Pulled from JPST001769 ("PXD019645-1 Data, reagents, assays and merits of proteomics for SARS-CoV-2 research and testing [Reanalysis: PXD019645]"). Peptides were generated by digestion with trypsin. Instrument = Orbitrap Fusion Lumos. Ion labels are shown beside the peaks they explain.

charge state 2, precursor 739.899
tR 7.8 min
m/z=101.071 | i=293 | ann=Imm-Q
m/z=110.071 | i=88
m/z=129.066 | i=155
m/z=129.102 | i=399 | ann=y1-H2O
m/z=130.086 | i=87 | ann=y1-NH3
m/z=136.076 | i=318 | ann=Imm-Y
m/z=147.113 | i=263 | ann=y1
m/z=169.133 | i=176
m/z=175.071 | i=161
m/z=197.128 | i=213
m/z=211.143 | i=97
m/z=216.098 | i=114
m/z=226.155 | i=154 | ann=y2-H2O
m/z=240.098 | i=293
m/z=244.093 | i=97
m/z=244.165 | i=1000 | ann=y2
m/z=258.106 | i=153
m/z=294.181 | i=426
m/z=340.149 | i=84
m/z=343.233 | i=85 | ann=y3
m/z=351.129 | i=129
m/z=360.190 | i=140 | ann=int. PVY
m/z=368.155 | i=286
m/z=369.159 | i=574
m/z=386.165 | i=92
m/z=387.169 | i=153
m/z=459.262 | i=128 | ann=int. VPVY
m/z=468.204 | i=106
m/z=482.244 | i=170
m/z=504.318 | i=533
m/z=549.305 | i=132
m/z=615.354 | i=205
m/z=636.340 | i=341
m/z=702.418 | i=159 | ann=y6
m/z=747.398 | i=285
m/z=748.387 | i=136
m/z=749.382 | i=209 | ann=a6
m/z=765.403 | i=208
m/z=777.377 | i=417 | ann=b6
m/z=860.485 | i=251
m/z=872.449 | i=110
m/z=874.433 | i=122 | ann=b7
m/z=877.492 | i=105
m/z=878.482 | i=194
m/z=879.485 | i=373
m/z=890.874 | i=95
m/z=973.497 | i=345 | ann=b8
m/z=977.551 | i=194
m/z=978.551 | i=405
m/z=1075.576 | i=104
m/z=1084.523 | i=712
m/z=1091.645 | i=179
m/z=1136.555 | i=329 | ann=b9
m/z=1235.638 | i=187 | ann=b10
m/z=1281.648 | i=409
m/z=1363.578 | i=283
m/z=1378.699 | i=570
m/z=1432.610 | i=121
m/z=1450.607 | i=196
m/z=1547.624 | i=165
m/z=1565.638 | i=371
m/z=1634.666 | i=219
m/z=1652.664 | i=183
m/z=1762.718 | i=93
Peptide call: KYQEEVPVYVPK - 0.99
Calculated monoisotopic mass: 1477.7817 Da
Cleavages seen: 6 of 11
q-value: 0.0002
Observed mass: 1477.783 Da
Looks chimeric with: DSPSQHSGRPSPGC[+57.0215]DSQTSQLDQPLFK/4 at m/z 739.84, with y2 294.181, y4 504.318, y6 747.398, y7 860.485, y9 1075.576, b14 1450.607, b15 1565.638, b16 1652.664